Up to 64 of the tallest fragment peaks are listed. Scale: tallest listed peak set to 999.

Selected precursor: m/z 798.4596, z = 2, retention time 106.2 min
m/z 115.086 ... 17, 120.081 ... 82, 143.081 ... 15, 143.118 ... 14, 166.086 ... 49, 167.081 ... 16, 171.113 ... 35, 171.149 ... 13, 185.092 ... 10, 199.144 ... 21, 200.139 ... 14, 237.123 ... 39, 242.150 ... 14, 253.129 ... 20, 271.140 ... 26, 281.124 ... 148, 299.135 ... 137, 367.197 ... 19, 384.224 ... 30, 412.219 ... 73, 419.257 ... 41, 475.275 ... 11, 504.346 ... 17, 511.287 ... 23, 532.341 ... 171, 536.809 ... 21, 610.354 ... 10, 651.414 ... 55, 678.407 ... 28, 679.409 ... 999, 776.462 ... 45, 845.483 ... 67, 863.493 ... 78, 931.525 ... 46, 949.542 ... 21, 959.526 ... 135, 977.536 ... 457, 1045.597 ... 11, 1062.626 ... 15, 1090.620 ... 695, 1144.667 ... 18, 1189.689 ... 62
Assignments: b3 = 679.409, b7 = 1090.620, b6 = 977.536, b2 = 532.341, internal-PSN-H2O = 281.124, internal-PSN = 299.135, b6-H2O = 959.526, imm(F) = 120.081, b5 = 863.493, internal-PSNL = 412.219, b5-H2O = 845.483, b8 = 1189.689, a3 = 651.414, y1 = 166.086, b4 = 776.462, b1 = 419.257, y2 = 237.123, internal-VA = 171.113, internal-PSNLV = 511.287, a6 = 949.542, internal-VV = 199.144, a2 = 504.346, internal-AA-CO = 115.086, internal-PS-H2O = 167.081, a7 = 1062.626, internal-AA = 143.081, internal-VA-CO = 143.118, internal-VAA = 242.150, internal-VV-CO = 171.149, internal-PSNLVV = 610.354, internal-PS = 185.092
Top candidate: (tmtpro)-NLFPSNLVVAAF
Confidence: 0.99
Cleavages seen: 10 of 11
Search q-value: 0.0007
Measured neutral mass: 1594.905 Da

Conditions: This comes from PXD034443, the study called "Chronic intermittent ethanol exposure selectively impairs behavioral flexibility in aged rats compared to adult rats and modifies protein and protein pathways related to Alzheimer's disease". The sample material stems from Rattus norvegicus. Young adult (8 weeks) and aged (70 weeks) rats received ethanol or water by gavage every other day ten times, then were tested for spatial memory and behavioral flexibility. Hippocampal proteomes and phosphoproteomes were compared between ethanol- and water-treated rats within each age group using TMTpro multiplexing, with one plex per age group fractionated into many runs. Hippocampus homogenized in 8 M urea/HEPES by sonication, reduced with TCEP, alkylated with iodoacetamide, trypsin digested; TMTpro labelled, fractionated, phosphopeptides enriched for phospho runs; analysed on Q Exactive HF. Sample details: material: hippocampus; time: aged (70 weeks old at start); tmt mix: ethanol gavage and water gavage rats; fraction: 18. Enzymatic digestion was performed using trypsin. Instrument | Q Exactive HF.